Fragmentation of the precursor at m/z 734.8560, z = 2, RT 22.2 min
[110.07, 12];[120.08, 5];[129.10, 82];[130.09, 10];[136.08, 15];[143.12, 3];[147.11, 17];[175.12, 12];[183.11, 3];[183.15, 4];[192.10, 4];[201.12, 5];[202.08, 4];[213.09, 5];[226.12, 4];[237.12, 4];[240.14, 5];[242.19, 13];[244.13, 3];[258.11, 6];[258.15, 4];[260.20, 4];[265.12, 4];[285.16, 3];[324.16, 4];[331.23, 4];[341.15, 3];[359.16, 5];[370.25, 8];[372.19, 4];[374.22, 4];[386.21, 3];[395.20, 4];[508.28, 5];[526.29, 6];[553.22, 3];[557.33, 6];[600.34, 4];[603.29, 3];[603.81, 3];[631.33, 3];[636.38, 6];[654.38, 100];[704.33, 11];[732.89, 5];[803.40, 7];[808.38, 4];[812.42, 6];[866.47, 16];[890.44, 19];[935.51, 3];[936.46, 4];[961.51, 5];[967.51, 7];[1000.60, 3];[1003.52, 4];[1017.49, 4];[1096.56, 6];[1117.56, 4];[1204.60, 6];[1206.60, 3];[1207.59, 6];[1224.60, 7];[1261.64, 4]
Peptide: YTSNLSVTNDQAR
Conf.: 0.99
Modified residues: none
Molecular formula: C60H97N19O24
Monoisotopic mass: 1467.6954 Da
Matched intensity: 18%
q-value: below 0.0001
Neutral mass: 1467.697 Da
Order not shown by the fragments: Y1-T2, N9-D10, Q11-A12
Fragment annotation:
m/z 136.08: immonium Y
m/z 175.12: y1
m/z 237.12: a2
m/z 265.12: b2
m/z 324.16: a3
m/z 374.22: y3
m/z 603.29: y5
m/z 704.33: y6
m/z 803.40: y7
m/z 890.44: y8
m/z 1003.52: y9
m/z 1117.56: y10
m/z 1204.60: y11

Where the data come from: The enzyme used for digestion was trypsin. Dissociation method: HCD.